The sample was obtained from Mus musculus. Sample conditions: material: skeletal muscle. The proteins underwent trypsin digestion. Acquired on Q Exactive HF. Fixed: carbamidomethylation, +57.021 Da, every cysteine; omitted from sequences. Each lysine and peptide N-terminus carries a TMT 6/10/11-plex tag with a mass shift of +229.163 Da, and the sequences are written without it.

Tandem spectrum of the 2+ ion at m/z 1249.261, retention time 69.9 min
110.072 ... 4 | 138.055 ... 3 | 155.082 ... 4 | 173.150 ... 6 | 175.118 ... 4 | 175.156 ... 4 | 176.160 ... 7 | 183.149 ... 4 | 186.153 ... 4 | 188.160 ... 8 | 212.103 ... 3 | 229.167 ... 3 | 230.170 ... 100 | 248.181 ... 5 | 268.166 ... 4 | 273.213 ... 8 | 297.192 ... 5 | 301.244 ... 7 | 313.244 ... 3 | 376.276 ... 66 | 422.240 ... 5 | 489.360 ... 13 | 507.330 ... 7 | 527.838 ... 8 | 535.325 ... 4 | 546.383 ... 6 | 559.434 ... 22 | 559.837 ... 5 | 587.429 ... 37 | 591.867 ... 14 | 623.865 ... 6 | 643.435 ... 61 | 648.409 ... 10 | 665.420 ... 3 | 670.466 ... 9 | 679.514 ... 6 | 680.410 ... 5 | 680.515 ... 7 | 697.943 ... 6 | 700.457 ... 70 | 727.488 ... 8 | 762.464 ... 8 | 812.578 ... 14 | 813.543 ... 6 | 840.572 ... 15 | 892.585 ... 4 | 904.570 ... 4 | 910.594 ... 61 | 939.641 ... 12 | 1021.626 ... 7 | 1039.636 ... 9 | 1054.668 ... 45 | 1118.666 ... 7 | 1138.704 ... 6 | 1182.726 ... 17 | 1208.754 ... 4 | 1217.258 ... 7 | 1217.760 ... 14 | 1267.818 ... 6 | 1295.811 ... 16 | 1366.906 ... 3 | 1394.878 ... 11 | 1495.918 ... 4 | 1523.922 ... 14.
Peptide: KM(ox)GLVDQLVEPLGPGIK - 0.99
PTMs: oxidation on M2
Elemental formula: C105[13C]12H200N23[15N]3O30S
Calculated monoisotopic mass: 2496.4958 Da
Explained intensity: 78%
Protein's organism: Mus musculus
Interpreted peaks:
110.072 ... 4 (none) | 138.055 ... 3 (none) | 155.082 ... 4 (GP internal) | 173.150 ... 6 (none) | 175.118 ... 4 (none) | 175.156 ... 4 (none) | 176.160 ... 7 (none) | 183.149 ... 4 (none) | 186.153 ... 4 (none) | 188.160 ... 8 (none) | 212.103 ... 3 (GPG internal) | 229.167 ... 3 (none) | 230.170 ... 100 (whole tag) | 248.181 ... 5 (none) | 268.166 ... 4 (PLG internal) | 273.213 ... 8 (none) | 297.192 ... 5 (none) | 301.244 ... 7 (none) | 313.244 ... 3 (none) | 376.276 ... 66 (y_1) | 422.240 ... 5 (PLGPG internal) | 489.360 ... 13 (y_2) | 507.330 ... 7 (none) | 527.838 ... 8 (none) | 535.325 ... 4 (PLGPGI internal) | 546.383 ... 6 (y_3) | 559.434 ... 22 (a_1) | 559.837 ... 5 (none) | 587.429 ... 37 (b_1) | 591.867 ... 14 (none) | 623.865 ... 6 (none) | 643.435 ... 61 (y_4) | 648.409 ... 10 (none) | 665.420 ... 3 (none) | 670.466 ... 9 (b_2-CH4SO) | 679.514 ... 6 (none) | 680.410 ... 5 (b_8^2+) | 680.515 ... 7 (none) | 697.943 ... 6 (none) | 700.457 ... 70 (y_5) | 727.488 ... 8 (b_3-CH4SO) | 762.464 ... 8 (none) | 812.578 ... 14 (none) | 813.543 ... 6 (y_6) | 840.572 ... 15 (b_4-CH4SO) | 892.585 ... 4 (none) | 904.570 ... 4 (b_4) | 910.594 ... 61 (y_7) | 939.641 ... 12 (b_5-CH4SO) | 1021.626 ... 7 (y_8-H2O) | 1039.636 ... 9 (y_8) | 1054.668 ... 45 (b_6-CH4SO) | 1118.666 ... 7 (b_6) | 1138.704 ... 6 (y_9) | 1182.726 ... 17 (b_7-CH4SO) | 1208.754 ... 4 (none) | 1217.258 ... 7 (p-CH4SO^2+) | 1217.760 ... 14 (p-CH4SO^2+ M+1) | 1267.818 ... 6 (none) | 1295.811 ... 16 (b_8-CH4SO) | 1366.906 ... 3 (none) | 1394.878 ... 11 (b_9-CH4SO) | 1495.918 ... 4 (none) | 1523.922 ... 14 (b_10-CH4SO).